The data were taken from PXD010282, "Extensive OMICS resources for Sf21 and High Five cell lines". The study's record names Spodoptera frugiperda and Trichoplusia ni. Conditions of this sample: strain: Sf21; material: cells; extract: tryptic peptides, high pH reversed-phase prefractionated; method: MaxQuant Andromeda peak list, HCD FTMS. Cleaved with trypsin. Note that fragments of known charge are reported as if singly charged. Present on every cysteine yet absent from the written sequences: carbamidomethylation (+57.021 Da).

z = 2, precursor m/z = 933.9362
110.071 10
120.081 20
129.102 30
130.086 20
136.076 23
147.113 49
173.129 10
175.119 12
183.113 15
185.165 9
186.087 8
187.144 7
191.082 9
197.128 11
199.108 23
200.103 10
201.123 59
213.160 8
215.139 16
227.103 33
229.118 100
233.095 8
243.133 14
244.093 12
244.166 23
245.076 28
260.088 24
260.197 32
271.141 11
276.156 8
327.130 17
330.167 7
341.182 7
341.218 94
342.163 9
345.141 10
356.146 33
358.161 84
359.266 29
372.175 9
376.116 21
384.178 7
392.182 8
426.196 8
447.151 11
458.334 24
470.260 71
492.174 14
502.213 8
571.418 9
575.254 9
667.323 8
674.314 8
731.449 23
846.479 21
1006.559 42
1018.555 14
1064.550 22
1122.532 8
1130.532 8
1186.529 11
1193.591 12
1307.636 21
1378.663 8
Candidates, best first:
1. LDEMANEMSDCIVVLK: 99%
Mods: only the fixed ones
Molecular formula: C77H131N19O28S3
Monoisotopic mass: 1865.8573 Da
Mass error: +0.3 ppm
From protein: Thioredoxin (LOC118276635, A0A2H1VFV3)
Protein positions: 42-57
Organism: Spodoptera frugiperda
Assignments: b2 at 229.118; b3 at 358.161; a2 at 201.123; y1 at 147.113; y2 at 260.197; y1-18 at 129.102; y3 at 359.266; y4 at 458.334; y6 at 731.449; y9 at 1064.550; y7 at 846.479; int. DEM at 376.116; y11 at 1307.636; y1-17 at 130.086; y10 at 1193.591; int. DEMA at 447.151; y5 at 571.418; y12 at 1378.663; a3 at 330.167